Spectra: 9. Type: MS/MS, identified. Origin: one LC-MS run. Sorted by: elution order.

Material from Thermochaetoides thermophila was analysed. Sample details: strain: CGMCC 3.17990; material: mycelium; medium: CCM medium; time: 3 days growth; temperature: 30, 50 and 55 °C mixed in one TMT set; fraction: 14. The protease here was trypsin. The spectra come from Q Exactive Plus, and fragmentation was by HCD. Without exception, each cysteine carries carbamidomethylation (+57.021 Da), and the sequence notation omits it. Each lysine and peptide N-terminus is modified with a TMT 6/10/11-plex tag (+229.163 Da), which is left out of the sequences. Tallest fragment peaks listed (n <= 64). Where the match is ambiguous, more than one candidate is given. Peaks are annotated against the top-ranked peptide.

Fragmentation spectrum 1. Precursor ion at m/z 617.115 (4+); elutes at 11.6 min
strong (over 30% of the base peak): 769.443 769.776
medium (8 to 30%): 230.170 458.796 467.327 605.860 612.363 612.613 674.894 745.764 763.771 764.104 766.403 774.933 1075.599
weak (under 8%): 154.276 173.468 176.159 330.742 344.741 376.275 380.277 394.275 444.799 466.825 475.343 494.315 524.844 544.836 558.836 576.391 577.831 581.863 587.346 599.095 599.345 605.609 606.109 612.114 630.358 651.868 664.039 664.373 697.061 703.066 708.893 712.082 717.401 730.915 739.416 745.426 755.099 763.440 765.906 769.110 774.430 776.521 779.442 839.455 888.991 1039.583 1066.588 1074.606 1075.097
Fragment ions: y1 = 376.275, y2 = 475.343, y3 = 576.391, y4++ = 467.327, y5++ = 524.844, y6++ = 581.863, y8++ = 674.894, y9++ = 739.416, y10++ = 774.933, y11++ = 839.455, y12++ = 888.991, y13+++ = 712.082, b2++ = 344.741, b3++ = 394.275, b4++ = 458.796, b5++ = 494.315, b6++ = 558.836, b7++ = 587.346, b8++ = 651.868, b9++ = 708.893, b10++ = 766.403, b11+++ = 630.358, b12+++ = 664.039, b13+++ = 697.061, precursor-H2O++++ = 612.363, precursor-NH3++++ = 612.613, intact tag = 230.170, b12+++ iso1 = 664.373
Interpretation: TKVEAEGENDKTVK picked at isotope +1 0.99
Molecular formula: C96[13C]16H190N22[15N]4O34 | Intensity explained: 44%

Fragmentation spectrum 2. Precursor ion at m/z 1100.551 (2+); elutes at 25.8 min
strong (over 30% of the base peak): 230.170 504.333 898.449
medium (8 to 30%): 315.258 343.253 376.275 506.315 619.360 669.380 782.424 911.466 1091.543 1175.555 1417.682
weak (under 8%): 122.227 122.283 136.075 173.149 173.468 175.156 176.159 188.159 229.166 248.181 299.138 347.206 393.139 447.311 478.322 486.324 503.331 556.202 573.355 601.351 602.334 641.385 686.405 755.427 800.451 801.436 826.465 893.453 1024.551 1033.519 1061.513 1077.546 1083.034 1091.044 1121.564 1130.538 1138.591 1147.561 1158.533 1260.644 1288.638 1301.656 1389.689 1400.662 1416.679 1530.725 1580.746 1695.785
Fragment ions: y1 = 376.275, y2 = 447.311, y3 = 504.333, y4 = 619.360, y5 = 782.424, y6 = 911.466, y7 = 1024.551, y8 = 1138.591, y9 = 1301.656, y10 = 1416.679, y11 = 1530.725, b1 = 343.253, b2 = 506.315, b3 = 669.380, b5 = 898.449, b6 = 1061.513, b7 = 1175.555, b8 = 1288.638, b9 = 1417.682, b10 = 1580.746, b11 = 1695.785, y3-H2O = 486.324, y4-H2O = 601.351, y4-NH3 = 602.334, y6-H2O = 893.453, y8-NH3 = 1121.564, b7-NH3 = 1158.533, b9-NH3 = 1400.662, a1 = 315.258, a2 = 478.322, a3 = 641.385, a6 = 1033.519, a7 = 1147.561, a8 = 1260.644, a9 = 1389.689, precursor-H2O++ = 1091.044, precursor-NH3++ = 1091.543, YND internal = 393.139, YYND internal = 556.202, imm. Y = 136.075, intact tag = 230.170
Interpretation: LYYNDYNLEYN[Deamidated]GAK picked at isotope +1 0.90
Molecular formula: C96[13C]8H149N19[15N]2O31 | Intensity explained: 92%

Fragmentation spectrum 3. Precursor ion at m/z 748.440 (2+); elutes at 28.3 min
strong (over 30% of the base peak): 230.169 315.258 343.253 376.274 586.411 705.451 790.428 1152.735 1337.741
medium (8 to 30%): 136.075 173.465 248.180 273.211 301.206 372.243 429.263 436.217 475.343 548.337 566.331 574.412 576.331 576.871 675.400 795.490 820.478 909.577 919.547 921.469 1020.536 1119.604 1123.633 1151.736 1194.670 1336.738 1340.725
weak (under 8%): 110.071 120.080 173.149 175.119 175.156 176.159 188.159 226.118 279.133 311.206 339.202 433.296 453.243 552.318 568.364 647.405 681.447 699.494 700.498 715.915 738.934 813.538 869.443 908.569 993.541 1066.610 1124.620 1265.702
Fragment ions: y1 = 376.274, y2 = 475.343, y3 = 574.412, y4 = 705.451, y5 = 820.478, y6 = 919.547, y7 = 1066.610, y8 = 1123.633, y9 = 1194.670, b1 = 301.206, b2 = 372.243, b3 = 429.263, b4 = 576.331, b5 = 675.400, b6 = 790.428, b7 = 921.469, b8 = 1020.536, b9 = 1119.604, a1 = 273.211, a4 = 548.337, a5 = 647.405, precursor-H2O++ = 738.934, imm. F = 120.080, intact tag = 230.169
Interpretation: AAGFVDMVVK picked at isotope +1 0.99
Molecular formula: C63[13C]8H117N13[15N]2O17S | Intensity explained: 52%

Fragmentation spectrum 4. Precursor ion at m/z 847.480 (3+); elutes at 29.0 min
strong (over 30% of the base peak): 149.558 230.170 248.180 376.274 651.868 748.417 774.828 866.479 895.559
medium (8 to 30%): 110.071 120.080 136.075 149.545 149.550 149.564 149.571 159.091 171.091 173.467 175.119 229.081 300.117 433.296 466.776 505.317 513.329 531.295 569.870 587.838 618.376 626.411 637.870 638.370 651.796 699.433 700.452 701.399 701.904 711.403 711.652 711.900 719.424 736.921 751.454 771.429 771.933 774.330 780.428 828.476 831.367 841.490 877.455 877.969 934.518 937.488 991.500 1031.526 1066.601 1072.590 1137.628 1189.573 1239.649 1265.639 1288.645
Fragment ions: y1 = 376.274, y3 = 638.370, y4 = 751.454, y5 = 866.479, y7 = 1066.601, y8 = 1137.628, b4++ = 466.776, b5++ = 531.295, b6++ = 587.838, b7++ = 651.868, b8++ = 701.399, b9++ = 736.921, b10++ = 780.428, b10-H2O++ = 771.429, imm. F = 120.080, intact tag = 230.170, b8++ iso1 = 701.904, b10-H2O++ iso1 = 771.933
Interpretation: EKTDELQVASLN[Deamidated]LFDK picked at isotope +2 0.90
Molecular formula: C105[13C]12H191N22[15N]3O36 | Intensity explained: 33%

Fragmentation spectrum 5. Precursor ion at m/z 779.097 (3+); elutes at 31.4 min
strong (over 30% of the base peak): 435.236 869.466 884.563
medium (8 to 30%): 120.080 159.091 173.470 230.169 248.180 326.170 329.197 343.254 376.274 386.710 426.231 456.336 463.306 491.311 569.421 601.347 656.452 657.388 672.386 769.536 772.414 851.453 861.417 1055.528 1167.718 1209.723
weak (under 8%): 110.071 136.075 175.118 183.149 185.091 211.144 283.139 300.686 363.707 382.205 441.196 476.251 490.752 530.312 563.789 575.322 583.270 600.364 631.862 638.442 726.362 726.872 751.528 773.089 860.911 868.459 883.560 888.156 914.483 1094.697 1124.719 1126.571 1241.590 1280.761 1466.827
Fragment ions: y1 = 376.274, y2 = 463.306, y3 = 600.364, y3++ = 300.686, y4 = 657.388, y4++ = 329.197, y5 = 772.414, y5++ = 386.710, y6 = 869.466, y6++ = 435.236, y8 = 1055.528, y9 = 1126.571, y9++ = 563.789, y10 = 1241.590, y12++ = 726.362, b1 = 343.254, b2 = 456.336, b3 = 569.421, b4 = 656.452, b5 = 769.536, b6 = 884.563, b8 = 1094.697, b9 = 1209.723, b10 = 1280.761, b12 = 1466.827, y6-H2O = 851.453, y6-H2O++ = 426.231, y7-H2O++ = 490.752, b4-H2O = 638.442, b5-H2O = 751.528, precursor-H2O+++ = 773.089, PL-CO internal = 183.149, PL internal = 211.144, LDP internal = 326.170, DPLD internal = 441.196, PLDAGE internal = 583.270, imm. H = 110.071, intact tag = 230.169
Interpretation: LIISLDPLDAGEPN[Deamidated]GHSK 0.99
Molecular formula: C98[13C]8H173N23[15N]2O33 | Intensity explained: 74%

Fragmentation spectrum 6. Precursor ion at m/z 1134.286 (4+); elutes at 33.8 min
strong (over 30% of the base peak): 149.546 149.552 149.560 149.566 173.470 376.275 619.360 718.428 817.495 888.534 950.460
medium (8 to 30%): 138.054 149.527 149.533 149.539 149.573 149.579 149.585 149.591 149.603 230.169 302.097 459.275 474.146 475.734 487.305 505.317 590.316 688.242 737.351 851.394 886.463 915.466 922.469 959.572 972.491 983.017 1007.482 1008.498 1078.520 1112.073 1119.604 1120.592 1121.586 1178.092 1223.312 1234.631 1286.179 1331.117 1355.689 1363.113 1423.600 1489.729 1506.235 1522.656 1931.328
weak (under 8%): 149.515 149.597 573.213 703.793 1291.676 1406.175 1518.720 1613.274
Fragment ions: y1 = 376.275, y2 = 505.317, y3 = 619.360, y4 = 718.428, y5 = 817.495, y6 = 888.534, y7 = 959.572, y8 = 1119.604, y15++ = 983.017, y18++ = 1178.092, y19++ = 1234.631, y21++ = 1355.689, y24++ = 1506.235, y26++ = 1613.274, b3 = 459.275, b4 = 590.316, b5 = 737.351, b6 = 851.394, b7 = 950.460, b8 = 1007.482, b9 = 1078.520, b12 = 1423.600, b13 = 1522.656, b23++ = 1363.113, y2-H2O = 487.305, y17-NH3++ = 1112.073, b7-CH4SO = 886.463, a7 = 922.469, ADD internal = 302.097, intact tag = 230.169
Interpretation: GATMM[Oxidation]NVGADDDVDADELLDQFRPYLMGQCAAVVNEK picked at isotope +1 0.98
Molecular formula: C186[13C]8H308N48[15N]2O66S4 | Intensity explained: 57%

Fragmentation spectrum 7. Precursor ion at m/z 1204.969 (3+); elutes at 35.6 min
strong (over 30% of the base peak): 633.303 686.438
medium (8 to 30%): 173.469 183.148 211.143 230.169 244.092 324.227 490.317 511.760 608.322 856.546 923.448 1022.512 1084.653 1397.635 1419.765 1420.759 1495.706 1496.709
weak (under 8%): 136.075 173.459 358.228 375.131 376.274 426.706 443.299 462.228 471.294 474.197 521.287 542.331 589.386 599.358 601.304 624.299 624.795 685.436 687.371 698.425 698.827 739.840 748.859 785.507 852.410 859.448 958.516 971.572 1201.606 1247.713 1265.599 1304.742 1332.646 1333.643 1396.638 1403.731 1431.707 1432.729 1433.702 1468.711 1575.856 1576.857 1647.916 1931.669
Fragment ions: y1 = 376.274, y2 = 490.317, y3 = 589.386, y4 = 686.438, y5 = 785.507, y6 = 856.546, y7 = 971.572, y8 = 1084.653, y9 = 1247.713, y10 = 1304.742, y11 = 1419.765, y13 = 1575.856, b1 = 358.228, b2 = 521.287, b3 = 608.322, b5 = 852.410, b6 = 923.448, b7 = 1022.512, b9 = 1265.599, b10 = 1396.638, b11 = 1495.706, b6-CH4SO = 859.448, b7-CH4SO = 958.516, b9-CH4SO = 1201.606, b10-CH4SO = 1332.646, b11-CH4SO = 1431.707, PL-CO internal = 183.148, PL internal = 211.143, NE internal = 244.092, PLI internal = 324.227, NEM internal = 375.131, PLIF internal = 471.294, VNEM internal = 474.197, PLIFA internal = 542.331, PLIFAG internal = 599.358, imm. Y = 136.075, intact tag = 230.169, b10-CH4SO iso1 = 1333.643, b10 iso1 = 1397.635, y11 iso1 = 1420.759, b11 iso1 = 1496.709, y13 iso1 = 1576.857
Interpretation: QYSPM[Oxidation]AVNEMVPLIFAGVN[Deamidated]GYLDAVPVNK picked at isotope +1 0.90
Molecular formula: C159[13C]8H261N35[15N]2O47S2 | Intensity explained: 74%

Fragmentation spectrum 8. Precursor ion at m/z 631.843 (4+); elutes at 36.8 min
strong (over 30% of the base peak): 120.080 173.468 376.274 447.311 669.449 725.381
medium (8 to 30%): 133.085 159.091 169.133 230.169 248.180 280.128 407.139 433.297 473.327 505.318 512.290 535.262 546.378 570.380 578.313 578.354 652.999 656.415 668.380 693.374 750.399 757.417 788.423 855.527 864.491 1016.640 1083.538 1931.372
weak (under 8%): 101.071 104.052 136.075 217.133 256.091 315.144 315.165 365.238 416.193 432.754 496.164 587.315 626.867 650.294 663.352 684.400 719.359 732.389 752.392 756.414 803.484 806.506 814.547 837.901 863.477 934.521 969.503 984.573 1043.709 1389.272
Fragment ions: y1 = 376.274, y2 = 447.311, y3 = 578.354, y4 = 693.374, y5 = 750.399, y6 = 863.477, y7 = 934.521, b4 = 570.380, b5 = 669.449, b6 = 855.527, y5-H2O = 732.389, VCM[Oxidation] internal = 407.139, WQT internal = 416.193, imm. Q = 101.071, imm. M = 104.052, imm. W = 159.091, intact tag = 230.169
Interpretation: IGLGVWQTVCM[Oxidation]VALGDMAK picked at isotope +1 0.95
Molecular formula: C106[13C]8H189N25[15N]2O30S3 | Intensity explained: 33%

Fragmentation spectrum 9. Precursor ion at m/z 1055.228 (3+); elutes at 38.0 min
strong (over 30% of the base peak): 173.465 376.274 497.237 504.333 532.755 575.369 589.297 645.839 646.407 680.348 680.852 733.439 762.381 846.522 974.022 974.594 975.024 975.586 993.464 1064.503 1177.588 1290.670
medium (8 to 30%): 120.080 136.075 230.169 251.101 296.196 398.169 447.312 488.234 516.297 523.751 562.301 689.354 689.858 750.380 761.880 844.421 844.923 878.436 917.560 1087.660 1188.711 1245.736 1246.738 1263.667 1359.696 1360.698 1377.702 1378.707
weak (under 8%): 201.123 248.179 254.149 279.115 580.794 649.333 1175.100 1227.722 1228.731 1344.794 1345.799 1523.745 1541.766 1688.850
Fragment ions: y1 = 376.274, y2 = 447.312, y3 = 504.333, y4 = 575.369, y5 = 646.407, y6 = 733.439, y7 = 846.522, y8 = 917.560, y10 = 1087.660, y11 = 1188.711, y12 = 1245.736, y13 = 1344.794, b4 = 562.301, b5 = 649.333, b6 = 750.380, b7 = 878.436, b8 = 993.464, b9 = 1064.503, b10 = 1177.588, b11 = 1290.670, b12 = 1377.702, y12-H2O = 1227.722, b12-H2O = 1359.696, b13-NH3 = 1523.745, IS internal = 201.123, SY internal = 251.101, FM internal = 279.115, SYF internal = 398.169, imm. F = 120.080, imm. Y = 136.075, intact tag = 230.169, y12-H2O iso1 = 1228.731, y12 iso1 = 1246.738, y13 iso1 = 1345.799, b12-H2O iso1 = 1360.698, b12 iso1 = 1378.707
Interpretation: TSGSSTQN[Deamidated]ALISYFMVGTLGAISAAGAK picked at isotope +1 0.90
Molecular formula: C133[13C]8H230N32[15N]2O45S | Intensity explained: 55%